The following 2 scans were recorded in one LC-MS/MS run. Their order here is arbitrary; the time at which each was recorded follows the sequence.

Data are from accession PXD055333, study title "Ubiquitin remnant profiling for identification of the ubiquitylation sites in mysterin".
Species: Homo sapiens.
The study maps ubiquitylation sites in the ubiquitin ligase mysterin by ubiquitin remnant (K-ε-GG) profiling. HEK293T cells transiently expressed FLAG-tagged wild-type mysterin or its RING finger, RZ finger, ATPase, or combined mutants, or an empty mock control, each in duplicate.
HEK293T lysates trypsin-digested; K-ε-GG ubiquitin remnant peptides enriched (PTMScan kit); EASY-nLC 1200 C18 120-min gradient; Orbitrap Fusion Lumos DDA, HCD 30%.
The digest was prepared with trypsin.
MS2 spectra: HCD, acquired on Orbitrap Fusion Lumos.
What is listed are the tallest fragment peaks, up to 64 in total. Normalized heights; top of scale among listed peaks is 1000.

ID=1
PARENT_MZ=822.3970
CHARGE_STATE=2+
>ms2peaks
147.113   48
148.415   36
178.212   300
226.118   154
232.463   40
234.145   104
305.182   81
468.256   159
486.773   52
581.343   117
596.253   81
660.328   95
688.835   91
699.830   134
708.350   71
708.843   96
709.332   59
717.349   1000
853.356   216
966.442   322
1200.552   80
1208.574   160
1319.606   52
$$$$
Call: [Gln->pyro-Glu]-QVPQK[GG]LEQC[Carbamidomethyl]MASK
Assignment confidence: very strong
Alternative assignments: none found
Interpreted peaks:
y1: 147.113
y2: 234.145
y3: 305.182
y5: 596.253
y7: 853.356
y8: 966.442
y11^2+: 717.349
b9: 1208.574
y10-NH3: 1319.606
internal PQ: 226.118
internal PQK[GG]: 468.256
internal PQK[GG]L: 581.343
Recorded at 64.9 min

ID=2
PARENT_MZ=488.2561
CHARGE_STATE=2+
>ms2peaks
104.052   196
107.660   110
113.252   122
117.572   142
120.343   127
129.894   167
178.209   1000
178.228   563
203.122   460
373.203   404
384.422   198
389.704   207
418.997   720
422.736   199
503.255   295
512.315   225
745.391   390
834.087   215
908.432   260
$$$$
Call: MVK[GG]EAQR
Assignment confidence: strong
Alternative assignments: none found
Interpreted peaks:
y4: 503.255
y5: 745.391
y5^2+: 373.203
y6^2+: 422.736
a2: 203.122
imm M: 104.052
Recorded at 22.4 min